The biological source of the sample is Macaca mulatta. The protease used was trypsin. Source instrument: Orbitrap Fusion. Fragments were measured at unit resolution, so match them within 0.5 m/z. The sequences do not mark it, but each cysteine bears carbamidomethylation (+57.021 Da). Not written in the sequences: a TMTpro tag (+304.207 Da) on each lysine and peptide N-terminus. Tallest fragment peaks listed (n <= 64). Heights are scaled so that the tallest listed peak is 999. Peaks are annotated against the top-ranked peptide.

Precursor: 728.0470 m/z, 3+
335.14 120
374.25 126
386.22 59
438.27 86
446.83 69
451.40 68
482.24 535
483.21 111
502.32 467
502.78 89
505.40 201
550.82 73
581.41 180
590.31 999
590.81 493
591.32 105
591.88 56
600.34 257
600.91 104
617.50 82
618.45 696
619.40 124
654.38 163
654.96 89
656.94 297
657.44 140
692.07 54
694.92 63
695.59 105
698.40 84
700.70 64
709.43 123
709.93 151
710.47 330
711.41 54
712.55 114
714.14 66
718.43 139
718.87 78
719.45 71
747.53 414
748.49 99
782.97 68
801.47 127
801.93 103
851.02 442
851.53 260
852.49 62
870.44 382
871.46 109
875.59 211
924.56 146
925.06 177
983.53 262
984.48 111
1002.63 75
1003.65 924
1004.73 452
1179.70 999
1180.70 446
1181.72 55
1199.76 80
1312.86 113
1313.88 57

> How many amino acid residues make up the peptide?
The peptide has 15 residues.

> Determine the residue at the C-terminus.
R, that is, arginine.

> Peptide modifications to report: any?
None to report.

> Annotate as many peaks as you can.
335.14,y2
482.24,y3
483.21,y3 M+1
502.32,b6++
505.40,b2
550.82,b7++
581.41,y4
590.31,y9++
618.45,b3
619.40,b3 M+1
654.38,y10++
656.94,b9++
709.43,y11-H2O++
710.47,y5
711.41,y5 M+1
718.43,y11++
747.53,b4
748.49,b4 M+1
782.97,y12++
801.47,b11++
851.02,b12++
870.44,y6
871.46,y6 M+1
875.59,b5
924.56,b13++
983.53,y7
984.48,y7 M+1
1003.65,b6
1179.70,y9
1180.70,y9 M+1
1199.76,b8
1312.86,b9
1313.88,b9 M+1

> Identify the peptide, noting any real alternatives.
TVIEQQPVLCEVFCR
Certainty: 99%

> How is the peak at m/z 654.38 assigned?
m/z 654.38 is assigned as y10++, that is, the last 10 residues (QPVLCEVFCR), charge 2+.

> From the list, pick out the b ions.
b2, b3, b4, b5, b6, b7, b8, b9, b11, b12 and b13.

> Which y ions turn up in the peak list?
y2, y3, y4, y5, y6, y7, y9, y10, y11 and y12.

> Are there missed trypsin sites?
No missed sites.